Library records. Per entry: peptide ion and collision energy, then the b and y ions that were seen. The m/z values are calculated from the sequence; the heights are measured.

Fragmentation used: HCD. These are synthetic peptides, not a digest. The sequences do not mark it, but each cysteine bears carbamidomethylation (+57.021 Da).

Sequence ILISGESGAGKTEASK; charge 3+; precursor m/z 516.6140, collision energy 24
[147.113, 1] y1
[227.175, 25] b2
[234.145, 1] y2
[340.259, 2] b3
[427.292, 1] b4
[434.225, 1] y4
[468.243, 1] y10(2+)
[561.275, 9] y12(2+)
[604.791, 41] y13(2+)
[661.333, 100] y14(2+)
[717.875, 18] y15(2+)
[720.389, 1] y7
[935.479, 1] y10

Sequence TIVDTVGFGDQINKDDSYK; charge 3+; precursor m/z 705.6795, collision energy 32
[147.113, 25] y1
[215.139, 63] b2
[310.176, 15] y2
[397.208, 32] y3
[429.234, 7] b4
[512.235, 15] y4
[555.775, 7] y9(2+)
[613.288, 9] y10(2+)
[627.262, 15] y5
[641.799, 20] y11(2+)
[715.333, 27] y12(2+)
[743.844, 100] y13(2+)
[755.357, 12] y6
[793.378, 37] y14(2+)
[843.902, 28] y15(2+)
[869.400, 34] y7
[901.416, 57] y16(2+)
[950.950, 30] y17(2+)
[982.484, 17] y8
[1110.543, 11] y9
[1225.570, 8] y10
[1282.591, 32] y11
[1429.659, 11] y12
[1486.681, 27] y13
[1585.749, 5] y14

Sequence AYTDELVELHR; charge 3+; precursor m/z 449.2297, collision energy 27
[156.593, 2] y2(2+)
[175.119, 17] y1
[213.135, 5] y3(2+)
[235.108, 28] b2
[277.656, 4] y4(2+)
[312.178, 26] y2
[327.190, 9] y5(2+)
[336.155, 3] b3
[383.732, 10] y6(2+)
[425.262, 37] y3
[448.253, 17] y7(2+)
[451.182, 1] b4
[505.767, 23] y8(2+)
[554.305, 100] y4
[556.291, 97] y9(2+)
[580.225, 2] b5
[637.822, 14] y10(2+)
[653.373, 81] y5
[693.309, 2] b6
[766.457, 35] y6
[895.500, 21] y7
[1010.527, 11] y8
[1111.574, 2] y9

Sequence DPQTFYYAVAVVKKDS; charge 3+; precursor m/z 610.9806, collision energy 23
[106.050, 4] y1
[213.087, 16] b2
[221.077, 3] y2
[338.205, 4] y6(2+)
[341.146, 12] b3
[349.172, 3] y3
[373.724, 7] y7(2+)
[423.258, 6] y8(2+)
[442.193, 19] b4
[458.777, 6] y9(2+)
[477.267, 5] y4
[576.335, 14] y5
[589.262, 4] b5
[621.840, 41] y11(2+)
[675.404, 12] y6
[695.374, 61] y12(2+)
[745.898, 100] y13(2+)
[752.325, 5] b6
[805.932, 2] b14(2+)
[809.927, 50] y14(2+)
[845.509, 3] y8
[915.388, 3] b7
[916.546, 2] y9
[986.425, 9] b8
[1085.494, 3] b9
[1156.531, 2] b10

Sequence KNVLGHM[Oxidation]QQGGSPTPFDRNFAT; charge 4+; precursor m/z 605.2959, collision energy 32
[120.066, 47] y1
[191.103, 9] y2
[217.131, 8] b6(3+)
[243.145, 4] b2
[325.193, 6] b6(2+)
[342.214, 7] b3
[351.515, 1] b9(3+)
[370.522, 4] b10(3+)
[389.529, 1] b11(3+)
[398.710, 4] b7(2+)
[418.540, 3] b12(3+)
[450.891, 1] b13(3+)
[455.298, 8] b4
[462.740, 8] b8(2+)
[484.235, 43] y8(2+)
[484.574, 6] b14(3+)
[512.319, 2] b5
[526.769, 14] b9(2+)
[555.280, 8] b10(2+)
[583.285, 3] y10(2+)
[583.790, 21] b11(2+)
[604.290, 5] b17(3+)
[608.315, 6] y5
[627.306, 100] b12(2+)
[649.378, 7] b6
[655.312, 1] y12(2+)
[656.323, 2] b18(3+)
[675.833, 3] b13(2+)
[694.338, 14] b19(3+)
[723.342, 16] y6
[726.357, 17] b14(2+)
[743.360, 7] b20(3+)
[767.039, 3] b21(3+)
[796.413, 2] b7
[848.417, 12] b16(2+)
[870.410, 15] y7
[924.472, 2] b8
[967.463, 44] y8
[1041.003, 1] b19(2+)
[1068.511, 1] y9
[1166.573, 1] b11
[1253.606, 1] b12